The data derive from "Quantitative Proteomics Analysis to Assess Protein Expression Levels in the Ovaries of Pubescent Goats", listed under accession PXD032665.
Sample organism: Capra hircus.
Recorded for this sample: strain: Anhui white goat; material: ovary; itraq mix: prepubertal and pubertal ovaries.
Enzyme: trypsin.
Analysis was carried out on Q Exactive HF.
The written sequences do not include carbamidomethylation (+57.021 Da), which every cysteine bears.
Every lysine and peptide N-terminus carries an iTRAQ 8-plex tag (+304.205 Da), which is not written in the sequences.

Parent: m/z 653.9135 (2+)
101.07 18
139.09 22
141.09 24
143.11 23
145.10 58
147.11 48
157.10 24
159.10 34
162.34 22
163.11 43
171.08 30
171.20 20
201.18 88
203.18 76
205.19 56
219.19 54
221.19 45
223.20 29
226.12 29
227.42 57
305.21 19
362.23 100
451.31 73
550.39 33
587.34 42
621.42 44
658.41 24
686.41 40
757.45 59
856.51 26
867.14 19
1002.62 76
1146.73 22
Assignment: GPQVAVK
Confidence: 0.98
Alternatives: none
PTMs: only the fixed ones
Precursor error: -8.1 ppm
Backbone bonds with an ion: 5 of 6
Protein's organism: Capra hircus
Precursor neutral mass: 1305.812 Da
Residues whose order the peaks leave open: P2-Q3
Matched peaks: immonium Q at 101.07, tag ion at 305.21, b1 at 362.23, y1 at 451.31, y2 at 550.39, b3 at 587.34, y3 at 621.42, a4 at 658.41, b4 at 686.41, b5 at 757.45, b6 at 856.51